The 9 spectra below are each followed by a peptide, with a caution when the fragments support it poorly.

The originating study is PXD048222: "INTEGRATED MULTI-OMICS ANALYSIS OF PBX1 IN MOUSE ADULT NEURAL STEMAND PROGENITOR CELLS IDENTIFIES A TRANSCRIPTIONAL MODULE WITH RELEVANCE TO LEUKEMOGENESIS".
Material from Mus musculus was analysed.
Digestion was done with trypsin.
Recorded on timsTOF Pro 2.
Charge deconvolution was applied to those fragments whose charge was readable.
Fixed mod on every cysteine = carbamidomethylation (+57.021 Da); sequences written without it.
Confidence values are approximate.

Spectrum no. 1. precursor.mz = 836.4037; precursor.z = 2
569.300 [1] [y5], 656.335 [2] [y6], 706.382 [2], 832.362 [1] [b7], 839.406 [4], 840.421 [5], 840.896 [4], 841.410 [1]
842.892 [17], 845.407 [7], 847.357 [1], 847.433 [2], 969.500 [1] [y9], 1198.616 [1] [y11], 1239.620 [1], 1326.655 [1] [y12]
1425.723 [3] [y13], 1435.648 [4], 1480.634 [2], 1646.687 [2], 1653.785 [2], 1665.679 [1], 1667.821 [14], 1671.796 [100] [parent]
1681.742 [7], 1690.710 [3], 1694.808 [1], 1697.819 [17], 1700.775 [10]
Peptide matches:
- MDVQTQEALSPTSHK [good]
Chemical formula: C69H114N20O26S
Backbone bonds with an ion: 7 of 14
Protein: CDK5 regulatory subunit-associated protein 2 (Cdk5rap2, Q8K389)
Position in protein: 1680-1694

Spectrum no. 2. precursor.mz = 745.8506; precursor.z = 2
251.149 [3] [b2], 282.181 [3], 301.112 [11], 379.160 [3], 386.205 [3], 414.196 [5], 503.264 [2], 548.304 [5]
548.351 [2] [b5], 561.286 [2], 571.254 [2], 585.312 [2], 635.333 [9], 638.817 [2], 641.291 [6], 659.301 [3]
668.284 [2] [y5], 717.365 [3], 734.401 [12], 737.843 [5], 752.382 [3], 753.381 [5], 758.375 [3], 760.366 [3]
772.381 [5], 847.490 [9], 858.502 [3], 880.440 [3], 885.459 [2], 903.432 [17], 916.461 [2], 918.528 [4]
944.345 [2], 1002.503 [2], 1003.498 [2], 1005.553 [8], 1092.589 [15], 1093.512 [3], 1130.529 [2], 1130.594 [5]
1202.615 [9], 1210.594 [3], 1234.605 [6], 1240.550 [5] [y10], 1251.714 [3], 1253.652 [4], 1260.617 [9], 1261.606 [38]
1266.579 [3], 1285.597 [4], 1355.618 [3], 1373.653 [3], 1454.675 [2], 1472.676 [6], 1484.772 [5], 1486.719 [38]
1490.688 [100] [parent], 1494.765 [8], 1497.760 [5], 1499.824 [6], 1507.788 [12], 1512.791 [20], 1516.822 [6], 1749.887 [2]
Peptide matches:
- HLALLCDTMTCR [good]
Chemical formula: C60H103N19O19S3
Backbone bonds with an ion: 3 of 11
Protein: DNA-directed RNA polymerase II subunit RPB1 (Polr2a, P08775)
Position in protein: 1397-1408

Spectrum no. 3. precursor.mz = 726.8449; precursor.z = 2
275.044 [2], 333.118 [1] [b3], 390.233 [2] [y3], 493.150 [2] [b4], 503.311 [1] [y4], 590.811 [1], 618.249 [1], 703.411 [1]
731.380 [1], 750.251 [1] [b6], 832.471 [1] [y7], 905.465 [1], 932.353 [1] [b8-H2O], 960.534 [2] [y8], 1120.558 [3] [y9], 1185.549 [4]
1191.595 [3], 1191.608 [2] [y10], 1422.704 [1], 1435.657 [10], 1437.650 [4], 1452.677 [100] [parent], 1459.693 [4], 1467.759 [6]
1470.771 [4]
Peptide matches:
- CTACQESIIKDK [good]
Chemical formula: C58H101N17O22S2
Backbone bonds with an ion: 7 of 11
Protein: TNF receptor-associated factor 3 (Traf3, Q60803)
Position in protein: 87-98

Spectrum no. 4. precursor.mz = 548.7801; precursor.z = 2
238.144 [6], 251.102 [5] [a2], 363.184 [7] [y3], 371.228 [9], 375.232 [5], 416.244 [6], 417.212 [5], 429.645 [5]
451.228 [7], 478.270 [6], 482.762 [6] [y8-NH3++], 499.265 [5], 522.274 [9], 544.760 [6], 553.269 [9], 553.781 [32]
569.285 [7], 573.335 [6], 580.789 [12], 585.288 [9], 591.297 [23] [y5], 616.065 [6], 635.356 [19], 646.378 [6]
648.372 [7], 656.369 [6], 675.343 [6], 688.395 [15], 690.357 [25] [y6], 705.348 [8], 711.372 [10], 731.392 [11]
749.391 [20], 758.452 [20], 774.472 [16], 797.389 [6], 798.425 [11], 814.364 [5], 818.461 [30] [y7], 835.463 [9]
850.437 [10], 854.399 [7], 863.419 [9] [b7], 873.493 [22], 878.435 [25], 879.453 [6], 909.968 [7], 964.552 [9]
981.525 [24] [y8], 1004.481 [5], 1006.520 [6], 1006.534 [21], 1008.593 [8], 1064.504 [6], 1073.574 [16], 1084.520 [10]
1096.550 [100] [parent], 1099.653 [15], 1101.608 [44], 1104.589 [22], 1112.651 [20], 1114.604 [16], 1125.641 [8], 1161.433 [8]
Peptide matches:
- DYKVDLESK [firm]
Chemical formula: C48H77N11O18
Backbone bonds with an ion: 6 of 8
Protein: Zinc finger matrin-type protein 2 (Zmat2, Q9CPW7)
Position in protein: 53-61

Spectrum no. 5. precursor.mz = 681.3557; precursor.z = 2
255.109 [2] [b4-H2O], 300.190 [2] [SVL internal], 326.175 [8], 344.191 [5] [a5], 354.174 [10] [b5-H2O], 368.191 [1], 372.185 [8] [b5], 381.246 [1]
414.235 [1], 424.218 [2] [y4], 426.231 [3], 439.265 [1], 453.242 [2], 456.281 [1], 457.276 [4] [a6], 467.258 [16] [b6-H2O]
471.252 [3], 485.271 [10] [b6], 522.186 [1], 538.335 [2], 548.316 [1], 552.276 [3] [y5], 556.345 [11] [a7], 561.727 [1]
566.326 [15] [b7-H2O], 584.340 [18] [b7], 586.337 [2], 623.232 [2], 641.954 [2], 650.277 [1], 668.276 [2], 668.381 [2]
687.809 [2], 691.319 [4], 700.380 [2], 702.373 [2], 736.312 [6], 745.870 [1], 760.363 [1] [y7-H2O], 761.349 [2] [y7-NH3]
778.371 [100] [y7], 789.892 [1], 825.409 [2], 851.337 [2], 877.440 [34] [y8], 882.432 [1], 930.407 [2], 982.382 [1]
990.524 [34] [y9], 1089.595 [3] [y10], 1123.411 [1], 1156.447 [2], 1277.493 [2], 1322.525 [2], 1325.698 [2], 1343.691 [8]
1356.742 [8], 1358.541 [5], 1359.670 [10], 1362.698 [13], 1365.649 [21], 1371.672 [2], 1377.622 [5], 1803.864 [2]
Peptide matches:
- GAGSVLVPEQGGYK [good]
Chemical formula: C60H96N16O20
Backbone bonds with an ion: 6 of 13
Protein: TNF receptor-associated factor 3 (Traf3, Q60803)
Position in protein: 26-39

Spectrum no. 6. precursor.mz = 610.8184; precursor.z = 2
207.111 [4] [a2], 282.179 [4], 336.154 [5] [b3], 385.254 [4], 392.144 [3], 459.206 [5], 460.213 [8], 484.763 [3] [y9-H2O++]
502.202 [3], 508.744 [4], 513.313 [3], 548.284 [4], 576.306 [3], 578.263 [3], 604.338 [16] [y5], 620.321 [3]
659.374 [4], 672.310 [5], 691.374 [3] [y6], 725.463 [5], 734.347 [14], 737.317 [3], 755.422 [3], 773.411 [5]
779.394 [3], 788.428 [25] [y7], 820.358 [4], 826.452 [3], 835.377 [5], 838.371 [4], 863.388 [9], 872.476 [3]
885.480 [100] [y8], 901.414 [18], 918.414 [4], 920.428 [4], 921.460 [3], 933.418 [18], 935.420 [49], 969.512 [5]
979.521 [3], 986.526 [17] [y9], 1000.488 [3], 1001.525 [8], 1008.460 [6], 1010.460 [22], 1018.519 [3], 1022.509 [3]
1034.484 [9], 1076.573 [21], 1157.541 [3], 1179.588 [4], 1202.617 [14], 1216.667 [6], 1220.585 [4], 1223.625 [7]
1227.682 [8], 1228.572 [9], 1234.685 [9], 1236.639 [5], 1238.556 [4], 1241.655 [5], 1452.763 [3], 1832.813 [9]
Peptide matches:
- SFTPPSPFVNK [firm]
Chemical formula: C58H85N13O16
Backbone bonds with an ion: 5 of 10
Protein: Ubinuclein-1 (Ubn1, Q4G0F8)
Position in protein: 816-826

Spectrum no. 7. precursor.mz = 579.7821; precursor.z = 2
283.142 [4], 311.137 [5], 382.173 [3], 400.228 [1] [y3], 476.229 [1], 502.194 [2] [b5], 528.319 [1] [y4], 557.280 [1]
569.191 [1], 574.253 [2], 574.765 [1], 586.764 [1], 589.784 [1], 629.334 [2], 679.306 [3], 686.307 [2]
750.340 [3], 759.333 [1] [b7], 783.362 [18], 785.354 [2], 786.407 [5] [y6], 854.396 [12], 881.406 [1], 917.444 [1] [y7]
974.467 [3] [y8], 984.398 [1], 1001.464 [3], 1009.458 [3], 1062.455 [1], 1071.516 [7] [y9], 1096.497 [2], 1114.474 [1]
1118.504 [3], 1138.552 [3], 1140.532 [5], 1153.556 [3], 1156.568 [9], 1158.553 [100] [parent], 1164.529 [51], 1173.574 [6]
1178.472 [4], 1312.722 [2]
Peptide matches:
- SPGMEEKPQR [good]
Chemical formula: C47H79N15O17S
Backbone bonds with an ion: 7 of 9

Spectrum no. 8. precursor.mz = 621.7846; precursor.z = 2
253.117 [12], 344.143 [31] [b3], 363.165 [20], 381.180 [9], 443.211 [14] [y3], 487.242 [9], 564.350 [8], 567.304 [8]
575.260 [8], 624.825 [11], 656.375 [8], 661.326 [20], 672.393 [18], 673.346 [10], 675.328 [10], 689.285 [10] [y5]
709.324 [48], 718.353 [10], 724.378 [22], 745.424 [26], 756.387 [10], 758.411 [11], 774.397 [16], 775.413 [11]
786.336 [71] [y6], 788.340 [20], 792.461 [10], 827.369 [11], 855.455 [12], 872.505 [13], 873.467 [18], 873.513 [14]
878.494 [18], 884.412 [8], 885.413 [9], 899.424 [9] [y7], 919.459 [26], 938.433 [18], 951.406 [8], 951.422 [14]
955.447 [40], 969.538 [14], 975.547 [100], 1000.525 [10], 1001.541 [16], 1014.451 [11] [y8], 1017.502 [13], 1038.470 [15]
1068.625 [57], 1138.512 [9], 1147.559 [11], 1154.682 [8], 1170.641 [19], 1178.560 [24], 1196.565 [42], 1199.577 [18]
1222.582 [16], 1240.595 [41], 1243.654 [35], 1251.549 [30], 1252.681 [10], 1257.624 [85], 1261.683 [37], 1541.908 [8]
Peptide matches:
- DLDLPDMHMR [good]
Chemical formula: C51H83N15O17S2
Backbone bonds with an ion: 5 of 9
Protein: Polyhomeotic-like protein 2 (Phc2, Q9QWH1)
Position in protein: 760-769

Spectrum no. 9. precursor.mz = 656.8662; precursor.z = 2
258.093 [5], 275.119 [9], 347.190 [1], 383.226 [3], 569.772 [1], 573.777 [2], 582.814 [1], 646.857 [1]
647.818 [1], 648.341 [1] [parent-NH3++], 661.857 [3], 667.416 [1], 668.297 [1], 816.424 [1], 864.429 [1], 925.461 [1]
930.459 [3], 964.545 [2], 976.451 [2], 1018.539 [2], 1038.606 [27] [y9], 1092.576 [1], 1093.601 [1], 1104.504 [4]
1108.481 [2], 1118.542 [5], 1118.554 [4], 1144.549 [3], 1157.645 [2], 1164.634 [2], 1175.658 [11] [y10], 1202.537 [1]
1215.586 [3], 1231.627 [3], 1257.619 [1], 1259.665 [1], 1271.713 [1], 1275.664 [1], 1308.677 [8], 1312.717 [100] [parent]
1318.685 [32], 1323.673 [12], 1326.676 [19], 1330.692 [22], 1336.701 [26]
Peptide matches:
- HHPNALNLQLR [tentative]